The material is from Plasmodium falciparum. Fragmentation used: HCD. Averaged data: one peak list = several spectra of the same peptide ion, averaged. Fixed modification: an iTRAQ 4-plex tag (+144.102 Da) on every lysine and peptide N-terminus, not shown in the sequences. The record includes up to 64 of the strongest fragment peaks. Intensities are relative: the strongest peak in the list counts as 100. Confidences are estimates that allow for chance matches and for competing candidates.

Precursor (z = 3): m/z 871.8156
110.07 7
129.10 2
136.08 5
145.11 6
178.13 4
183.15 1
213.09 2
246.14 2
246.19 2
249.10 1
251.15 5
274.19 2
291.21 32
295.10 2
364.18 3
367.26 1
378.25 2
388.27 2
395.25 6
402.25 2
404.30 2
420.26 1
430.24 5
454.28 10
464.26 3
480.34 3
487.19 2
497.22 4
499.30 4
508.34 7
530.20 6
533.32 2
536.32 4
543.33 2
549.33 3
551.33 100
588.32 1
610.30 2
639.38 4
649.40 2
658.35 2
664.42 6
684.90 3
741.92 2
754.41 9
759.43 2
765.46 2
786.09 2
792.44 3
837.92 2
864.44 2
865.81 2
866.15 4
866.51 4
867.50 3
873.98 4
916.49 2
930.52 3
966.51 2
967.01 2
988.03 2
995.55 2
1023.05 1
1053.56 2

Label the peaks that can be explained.
291.21,y1
454.28,y2
551.33,y3
664.42,y4
765.46,y5
866.51,y6
995.55,y7
684.90,y9²⁺
741.92,y10²⁺
792.44,y11²⁺
873.98,y12²⁺
930.52,y13²⁺
988.03,y14²⁺
1053.56,y15²⁺
786.09,y17³⁺
395.25,b2
508.34,b3
639.38,b4
754.41,b5
867.50,b6
759.43,b10²⁺
274.19,y1-NH3
533.32,y3-H2O
916.49,b13-NH3²⁺
966.51,b14-H2O²⁺
967.01,b14-NH3²⁺
1023.05,b15-H2O²⁺
367.26,a2
480.34,a3
865.81,prec-H2O³⁺
866.15,prec-NH3³⁺
251.15,int(HL)
497.22,int(HLMD)
110.07,Imm-H
136.08,Imm-Y
145.11,whole tag

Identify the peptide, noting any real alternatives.
LHLMDIYTNKTETTIPYK
Estimated probability: 99%